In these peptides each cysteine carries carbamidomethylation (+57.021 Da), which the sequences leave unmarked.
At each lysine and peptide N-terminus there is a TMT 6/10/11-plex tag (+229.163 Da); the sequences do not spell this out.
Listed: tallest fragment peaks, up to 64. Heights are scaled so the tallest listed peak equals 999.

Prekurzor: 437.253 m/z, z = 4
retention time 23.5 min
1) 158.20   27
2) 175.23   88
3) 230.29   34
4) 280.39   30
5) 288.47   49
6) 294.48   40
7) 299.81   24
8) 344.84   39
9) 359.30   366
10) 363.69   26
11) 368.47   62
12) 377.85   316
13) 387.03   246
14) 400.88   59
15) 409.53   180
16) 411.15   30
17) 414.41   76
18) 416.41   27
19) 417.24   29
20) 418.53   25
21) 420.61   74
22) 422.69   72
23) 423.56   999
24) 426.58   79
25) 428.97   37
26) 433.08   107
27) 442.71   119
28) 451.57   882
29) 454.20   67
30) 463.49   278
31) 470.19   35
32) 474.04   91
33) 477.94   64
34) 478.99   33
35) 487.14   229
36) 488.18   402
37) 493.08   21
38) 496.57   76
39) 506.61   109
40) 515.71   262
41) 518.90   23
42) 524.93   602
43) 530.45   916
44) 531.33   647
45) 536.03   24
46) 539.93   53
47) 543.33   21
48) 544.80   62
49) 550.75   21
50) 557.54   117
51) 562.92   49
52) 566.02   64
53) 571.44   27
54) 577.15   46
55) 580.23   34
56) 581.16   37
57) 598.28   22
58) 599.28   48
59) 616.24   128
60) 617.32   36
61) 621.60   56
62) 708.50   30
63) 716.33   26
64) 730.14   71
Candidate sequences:
#1 KEEERQEALR - very strong
Intensity explained: 57%
Cleavages seen: 8 of 9
Observed mass: 1744.983 Da
Stretches of unproven order: K1-E2
Ion assignments:
ion	m/z
y1	175.23
y3	359.30
b5+++ or y6-H2O++	377.85
y6++	387.03
b3++	423.56
p-H2O++++	433.08
y7-NH3++ or y7-H2O++	442.71
y7++	451.57
b7+++	463.49
b8+++	487.14
y4	488.18
y8++	515.71
b9+++	524.93
y5	616.24
y5 isotope	617.32
b2	716.33

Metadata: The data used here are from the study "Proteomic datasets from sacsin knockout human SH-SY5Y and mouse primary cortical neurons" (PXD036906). The material is from Mus musculus. Proteins were cut into peptides with trypsin. The method of fragmentation was CID. Low-resolution MS/MS; allow 0.5 m/z on fragment masses.